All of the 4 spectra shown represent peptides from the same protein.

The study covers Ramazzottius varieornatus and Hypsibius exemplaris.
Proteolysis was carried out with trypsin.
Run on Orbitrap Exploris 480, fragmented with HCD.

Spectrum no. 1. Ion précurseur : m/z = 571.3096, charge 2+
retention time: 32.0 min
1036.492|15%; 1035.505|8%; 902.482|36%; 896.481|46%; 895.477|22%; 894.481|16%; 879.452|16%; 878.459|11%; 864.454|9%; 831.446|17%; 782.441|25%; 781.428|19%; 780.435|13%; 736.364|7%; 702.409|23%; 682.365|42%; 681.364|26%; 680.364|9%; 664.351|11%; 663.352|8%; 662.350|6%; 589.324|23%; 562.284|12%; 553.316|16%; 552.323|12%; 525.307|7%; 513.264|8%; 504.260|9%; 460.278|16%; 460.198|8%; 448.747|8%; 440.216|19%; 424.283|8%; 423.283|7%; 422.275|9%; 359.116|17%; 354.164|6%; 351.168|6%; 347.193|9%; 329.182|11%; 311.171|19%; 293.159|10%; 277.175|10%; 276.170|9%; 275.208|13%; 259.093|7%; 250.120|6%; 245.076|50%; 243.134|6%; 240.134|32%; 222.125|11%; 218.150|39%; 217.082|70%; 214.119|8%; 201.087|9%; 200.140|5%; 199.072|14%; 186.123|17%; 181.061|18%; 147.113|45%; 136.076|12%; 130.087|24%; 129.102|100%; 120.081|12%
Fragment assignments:
- y1 +K, 147.113
- y2 +A, 218.150
- y3 +E, 347.193
- y4 +L, 460.278
- y5 +E, 589.324
- y6 +I, 702.409
- y7 +E, 831.446
- y8 +A, 902.482
- b2 +[-17.0265]-QK, 240.134
- b3 +A, 311.171
- b4 +E, 440.216
- y1-H2O, 129.102
- y1-NH3, 130.087
- y2-H2O, 200.140
- y3-H2O, 329.182
- b2-H2O, 222.125
- b3-H2O, 293.159
Leading candidate: [-17.0265]-QKAEIELEAK [0.99]

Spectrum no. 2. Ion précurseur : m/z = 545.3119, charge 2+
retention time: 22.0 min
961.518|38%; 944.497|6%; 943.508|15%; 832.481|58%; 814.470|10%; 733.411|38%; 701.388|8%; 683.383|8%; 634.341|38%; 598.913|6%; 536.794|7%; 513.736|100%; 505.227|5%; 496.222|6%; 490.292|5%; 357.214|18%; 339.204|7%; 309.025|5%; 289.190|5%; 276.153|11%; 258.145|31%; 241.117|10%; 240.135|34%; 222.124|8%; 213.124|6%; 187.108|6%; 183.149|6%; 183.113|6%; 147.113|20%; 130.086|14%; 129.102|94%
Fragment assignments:
- y1 +K, 147.113
- y2 +E, 276.153
- y4 +TI, 490.292
- y6 +GS, 634.341
- y7 +V, 733.411
- y8 +V, 832.481
- y9 +E, 961.518
- b2 +KE, 258.145
- b3 +V, 357.214
- b7, 701.388
- b8 +I, 814.470
- b9 +E, 943.508
- y1-H2O, 129.102
- y1-NH3, 130.086
- y9-NH3, 944.497
- b2-H2O, 240.135
- b2-NH3, 241.117
- b3-H2O, 339.204
- b7-H2O, 683.383
- prec-NH3²⁺, 536.794
Leading candidate: KEVVGSTIEK [0.99]

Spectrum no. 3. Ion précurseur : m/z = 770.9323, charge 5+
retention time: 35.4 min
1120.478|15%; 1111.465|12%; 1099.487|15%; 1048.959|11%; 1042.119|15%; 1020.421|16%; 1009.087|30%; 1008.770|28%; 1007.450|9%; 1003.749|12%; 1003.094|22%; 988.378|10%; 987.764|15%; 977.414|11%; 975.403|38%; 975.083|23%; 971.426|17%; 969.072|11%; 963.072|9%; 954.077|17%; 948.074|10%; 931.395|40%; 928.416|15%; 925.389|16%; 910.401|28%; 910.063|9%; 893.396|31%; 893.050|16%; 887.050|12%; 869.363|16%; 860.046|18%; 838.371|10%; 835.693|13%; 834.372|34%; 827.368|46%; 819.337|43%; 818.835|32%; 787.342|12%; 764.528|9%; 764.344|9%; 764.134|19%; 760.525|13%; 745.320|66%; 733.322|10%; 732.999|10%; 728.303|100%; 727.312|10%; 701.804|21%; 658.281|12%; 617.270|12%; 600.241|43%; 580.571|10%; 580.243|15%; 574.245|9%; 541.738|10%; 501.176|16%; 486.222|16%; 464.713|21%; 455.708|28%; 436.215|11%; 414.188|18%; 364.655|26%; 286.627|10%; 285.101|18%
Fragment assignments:
- y4, 436.215
- y8, 834.372
- y9 +H, 971.426
- y9²⁺, 486.222
- y10 +Q, 1099.487
- y12²⁺ +SE, 658.281
- y13²⁺ +S, 701.804
- y14²⁺ +S, 745.320
- y15²⁺ +M[+15.9949], 818.835
- y16²⁺ +T, 869.363
- y20²⁺, 1020.421
- y22²⁺ +TV, 1120.478
- y25³⁺ +AGH, 835.693
- y27³⁺ +TA, 893.050
- y28³⁺ +D, 931.395
- y29³⁺ +M, 975.083
- y30³⁺ +T, 1008.770
- b2 +M[+15.9949]H, 285.101
- b4 +TD, 501.176
- b5 +V, 600.241
- b6 +Q, 728.303
- b6²⁺, 364.655
- b7 +V, 827.368
- b7²⁺, 414.188
- b8 +T, 928.416
- b8²⁺, 464.713
- y10-NH3²⁺, 541.738
- y22-H2O²⁺, 1111.465
- b8-H2O, 910.401
- b8-H2O²⁺, 455.708
- b21-NH3²⁺, 1048.959
- y15²⁺ M+1, 819.337
Leading candidate: M[+15.9949]HTDVQVTMDTAAGHTVSGGTTM[+15.9949]SSSEQHSSSHSSSR [0.99]

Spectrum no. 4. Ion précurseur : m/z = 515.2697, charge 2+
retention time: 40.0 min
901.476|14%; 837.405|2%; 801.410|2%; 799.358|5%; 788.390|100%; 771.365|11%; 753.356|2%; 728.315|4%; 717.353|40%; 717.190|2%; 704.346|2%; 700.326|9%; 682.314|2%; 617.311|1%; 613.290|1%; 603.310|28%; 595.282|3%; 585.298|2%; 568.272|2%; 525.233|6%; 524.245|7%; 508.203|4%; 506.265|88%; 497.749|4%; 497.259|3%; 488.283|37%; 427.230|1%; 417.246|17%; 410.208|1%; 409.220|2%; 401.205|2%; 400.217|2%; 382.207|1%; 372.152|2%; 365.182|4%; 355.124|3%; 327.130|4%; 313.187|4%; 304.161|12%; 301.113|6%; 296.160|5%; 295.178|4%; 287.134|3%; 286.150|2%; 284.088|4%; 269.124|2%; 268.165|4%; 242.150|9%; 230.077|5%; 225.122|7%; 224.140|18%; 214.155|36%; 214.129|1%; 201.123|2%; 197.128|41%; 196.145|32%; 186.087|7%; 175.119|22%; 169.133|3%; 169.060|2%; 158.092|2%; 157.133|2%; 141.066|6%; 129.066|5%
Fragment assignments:
- y1 +R, 175.119
- y2 +E, 304.161
- y3 +L, 417.246
- y4 +A, 488.283
- y5 +D, 603.310
- y6 +N, 717.353
- y7 +A, 788.390
- y8 +L, 901.476
- b2 +QL, 242.150
- b3 +A, 313.187
- b4 +N, 427.230
- b6 +DA, 613.290
- y1-NH3, 158.092
- y2-H2O, 286.150
- y2-NH3, 287.134
- y3-NH3, 400.217
- y5-H2O, 585.298
- y6-NH3, 700.326
- y7-NH3, 771.365
- b2-H2O, 224.140
- b2-NH3, 225.122
- b3-H2O, 295.178
- b3-NH3, 296.160
- b4-H2O, 409.220
- b5-H2O, 524.245
- b5-NH3, 525.233
- b6-H2O, 595.282
- b8-H2O, 837.405
- a2, 214.155
- prec-H2O²⁺, 506.265
- int(AN), 186.087
- int(ND), 230.077
- int(AND), 301.113
- int(ANDA), 372.152
Leading candidate: QLANDALER [0.99]

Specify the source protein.
CAHS12 (RvY_13011-1, A0A1D1VNN8, Ramazzottius varieornatus).

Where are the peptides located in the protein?
KEVVGSTIEK (216-225), QKAEIELEAK (226-235), QLANDALER (246-254), MHTDVQVTMDTAAGHTVSGGTTMSSSEQHSSSHSSSR (257-293).

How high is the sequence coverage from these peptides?
Coverage = 66/297 residues = 22%.